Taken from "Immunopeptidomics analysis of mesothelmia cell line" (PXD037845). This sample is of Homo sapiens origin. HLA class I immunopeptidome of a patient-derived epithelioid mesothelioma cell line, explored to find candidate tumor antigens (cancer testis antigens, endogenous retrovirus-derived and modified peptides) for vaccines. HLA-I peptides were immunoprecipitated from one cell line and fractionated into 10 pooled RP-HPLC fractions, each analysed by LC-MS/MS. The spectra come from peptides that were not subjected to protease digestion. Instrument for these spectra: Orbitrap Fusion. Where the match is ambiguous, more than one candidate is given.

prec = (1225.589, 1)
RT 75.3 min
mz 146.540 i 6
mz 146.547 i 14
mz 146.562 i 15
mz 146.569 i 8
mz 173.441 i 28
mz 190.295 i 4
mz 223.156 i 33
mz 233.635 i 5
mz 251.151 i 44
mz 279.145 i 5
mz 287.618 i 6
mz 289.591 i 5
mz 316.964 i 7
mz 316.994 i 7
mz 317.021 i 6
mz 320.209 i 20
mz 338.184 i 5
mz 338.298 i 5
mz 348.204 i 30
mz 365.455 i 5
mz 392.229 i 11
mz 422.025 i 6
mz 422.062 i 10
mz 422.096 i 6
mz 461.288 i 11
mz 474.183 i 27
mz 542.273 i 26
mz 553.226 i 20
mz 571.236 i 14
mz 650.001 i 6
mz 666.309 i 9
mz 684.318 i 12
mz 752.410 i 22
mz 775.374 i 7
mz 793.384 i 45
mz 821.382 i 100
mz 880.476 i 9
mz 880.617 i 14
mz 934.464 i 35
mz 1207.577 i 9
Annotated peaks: 223.156 int. IH-CO; 251.151 int. IH; 338.184 int. HIS; 348.204 int. PIH; 461.288 int. PIHI; 474.183 b4; 542.273 y4; 553.226 b5-H2O; 571.236 b5; 666.309 b6-H2O; 684.318 b6; 752.410 y6; 793.384 a7; 821.382 b7; 934.464 b8; 1207.577 prec-H2O
Putative peptide: DEQTPIHISW
Match confidence: confident
Other candidates: none found
PTMs: none | Elemental formula: C55H80N14O18 | Calculated mass: 1224.5775 Da | Bonds covered: 5 of 9 | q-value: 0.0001 | Protein match: Cyclin-dependent kinase inhibitor 3 (CDKN3, Q16667) | Measured neutral mass: 1224.582 Da